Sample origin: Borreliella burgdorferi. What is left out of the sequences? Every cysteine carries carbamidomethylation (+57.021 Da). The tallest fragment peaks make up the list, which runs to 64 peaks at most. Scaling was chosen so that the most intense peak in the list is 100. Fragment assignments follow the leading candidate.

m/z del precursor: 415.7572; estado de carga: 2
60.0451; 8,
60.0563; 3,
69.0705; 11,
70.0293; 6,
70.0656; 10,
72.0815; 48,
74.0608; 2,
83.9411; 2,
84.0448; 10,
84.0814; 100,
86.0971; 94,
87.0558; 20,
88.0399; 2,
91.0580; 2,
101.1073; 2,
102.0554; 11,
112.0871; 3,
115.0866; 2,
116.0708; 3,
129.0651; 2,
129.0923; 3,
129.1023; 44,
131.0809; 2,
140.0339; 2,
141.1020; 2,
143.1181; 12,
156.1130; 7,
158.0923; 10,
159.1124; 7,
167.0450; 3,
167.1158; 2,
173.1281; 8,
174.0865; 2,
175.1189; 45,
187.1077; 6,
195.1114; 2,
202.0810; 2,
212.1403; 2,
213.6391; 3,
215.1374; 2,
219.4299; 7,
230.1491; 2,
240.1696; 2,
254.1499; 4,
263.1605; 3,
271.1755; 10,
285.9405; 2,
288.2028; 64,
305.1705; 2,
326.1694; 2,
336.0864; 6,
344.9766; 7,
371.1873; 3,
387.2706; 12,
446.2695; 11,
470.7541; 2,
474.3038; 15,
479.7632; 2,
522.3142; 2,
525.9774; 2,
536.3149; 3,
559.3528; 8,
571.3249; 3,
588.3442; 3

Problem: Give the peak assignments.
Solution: imm(K-NH3) (84.0814), imm(L/I) (86.0971), y2 (288.2028), imm(V) (72.0815), y1 (175.1189), y4 (474.3038), y3 (387.2706), y1-NH3 (158.0923), y2-NH3 (271.1755), imm(S) (60.0451), internal-SV-CO (159.1124), internal-SV (187.1077), imm(R-NH3) (112.0871), b5-H2O²⁺ (263.1605), imm(K) (101.1073)

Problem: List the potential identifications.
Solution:
1. [Acetyl]-VKSSVLR (99%)

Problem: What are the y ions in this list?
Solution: y1, y2, y3 and y4.

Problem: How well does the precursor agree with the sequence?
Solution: Taking 415.7584 as the calculated m/z, the error equals -2.8 ppm.